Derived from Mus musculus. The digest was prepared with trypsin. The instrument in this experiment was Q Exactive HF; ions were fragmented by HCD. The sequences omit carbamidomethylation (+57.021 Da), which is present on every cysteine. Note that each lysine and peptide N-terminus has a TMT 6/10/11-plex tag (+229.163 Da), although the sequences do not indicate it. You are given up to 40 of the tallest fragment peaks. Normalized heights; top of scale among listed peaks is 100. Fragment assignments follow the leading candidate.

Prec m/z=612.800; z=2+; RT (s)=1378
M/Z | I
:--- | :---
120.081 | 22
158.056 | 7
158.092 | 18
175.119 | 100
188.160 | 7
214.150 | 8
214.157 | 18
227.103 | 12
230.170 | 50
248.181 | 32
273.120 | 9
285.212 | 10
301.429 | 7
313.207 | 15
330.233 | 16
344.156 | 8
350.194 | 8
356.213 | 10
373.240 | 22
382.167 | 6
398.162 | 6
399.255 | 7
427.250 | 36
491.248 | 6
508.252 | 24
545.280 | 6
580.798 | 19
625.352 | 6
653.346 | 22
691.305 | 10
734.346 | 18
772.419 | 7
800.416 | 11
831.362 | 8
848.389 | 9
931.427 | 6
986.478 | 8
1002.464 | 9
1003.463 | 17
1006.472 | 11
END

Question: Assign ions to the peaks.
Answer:
* 175.119 = y(1)
* 508.252 = y(4)
* 734.346 = y(6)
* 848.389 = y(7)
* 491.248 = b(2)
* 158.092 = y(1)-NH3
* 273.120 = y(2)-NH3
* 344.156 = y(3)-NH3
* 831.362 = y(7)-NH3
* 427.250 = b(2)-CH4SO
* 653.346 = b(4)-CH4SO
* 800.416 = b(5)-CH4SO
* 986.478 = b(7)-CH4SO
* 580.798 = precursor-CH4SO^2
* 120.081 = immonium F
* 230.170 = intact tag

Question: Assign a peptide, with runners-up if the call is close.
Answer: M[+15.9949]NPEFADR
ID confidence: high

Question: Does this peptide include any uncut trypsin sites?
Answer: No site was missed.

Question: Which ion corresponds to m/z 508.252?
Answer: m/z 508.252 corresponds to y(4), i.e. the last 4 residues (FADR), charge 1+.

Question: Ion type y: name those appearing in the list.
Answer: y1, y4, y6 and y7.

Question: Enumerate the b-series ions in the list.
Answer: b2.